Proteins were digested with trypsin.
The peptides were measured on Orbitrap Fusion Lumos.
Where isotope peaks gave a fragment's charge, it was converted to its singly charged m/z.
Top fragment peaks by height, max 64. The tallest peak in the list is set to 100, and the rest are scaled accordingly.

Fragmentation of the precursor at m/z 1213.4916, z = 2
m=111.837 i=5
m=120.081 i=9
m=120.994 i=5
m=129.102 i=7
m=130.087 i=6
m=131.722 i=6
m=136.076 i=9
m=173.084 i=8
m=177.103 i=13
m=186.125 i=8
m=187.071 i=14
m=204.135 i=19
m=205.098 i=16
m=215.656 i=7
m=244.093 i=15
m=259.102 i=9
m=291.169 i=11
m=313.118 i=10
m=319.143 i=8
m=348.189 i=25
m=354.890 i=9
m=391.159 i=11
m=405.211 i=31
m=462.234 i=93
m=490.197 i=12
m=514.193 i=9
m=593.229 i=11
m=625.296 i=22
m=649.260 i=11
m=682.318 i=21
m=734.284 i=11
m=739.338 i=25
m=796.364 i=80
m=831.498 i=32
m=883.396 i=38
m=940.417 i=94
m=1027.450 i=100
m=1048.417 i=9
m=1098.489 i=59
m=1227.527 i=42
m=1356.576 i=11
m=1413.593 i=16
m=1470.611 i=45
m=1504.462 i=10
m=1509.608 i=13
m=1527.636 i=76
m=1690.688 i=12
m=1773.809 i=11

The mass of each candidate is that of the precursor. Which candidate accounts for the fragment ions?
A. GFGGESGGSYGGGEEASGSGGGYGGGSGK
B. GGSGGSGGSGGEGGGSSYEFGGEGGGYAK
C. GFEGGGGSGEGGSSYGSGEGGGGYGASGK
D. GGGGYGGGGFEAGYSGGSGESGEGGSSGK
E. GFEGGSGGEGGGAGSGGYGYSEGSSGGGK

A - GFGGESGGSYGGGEEASGSGGGYGGGSGK. b and y ions with a match: 22 for A, 1 for B, 5 for C, 2 for D and 5 for E.

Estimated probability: 99%
Peak annotations: immonium F at 120.081 | y1-18 at 129.102 | y1-17 at 130.087 | immonium Y at 136.076 | a2 at 177.103 | y2-18 at 186.125 | internal GE at 187.071 | y2 at 204.135 | b2 at 205.098 | internal GGE at 244.093 | internal GSGG at 259.102 | y3 at 291.169 | b4 at 319.143 | y4 at 348.189 | y5 at 405.211 | y6 at 462.234 | y7 at 625.296 | b8 at 649.260 | y8 at 682.318 | y9 at 739.338 | y10 at 796.364 | y11 at 883.396 | y12 at 940.417 | y13 at 1027.450 | y14 at 1098.489 | y15 at 1227.527 | y16 at 1356.576 | y17 at 1413.593 | y18 at 1470.611 | y19 at 1527.636 | y20 at 1690.688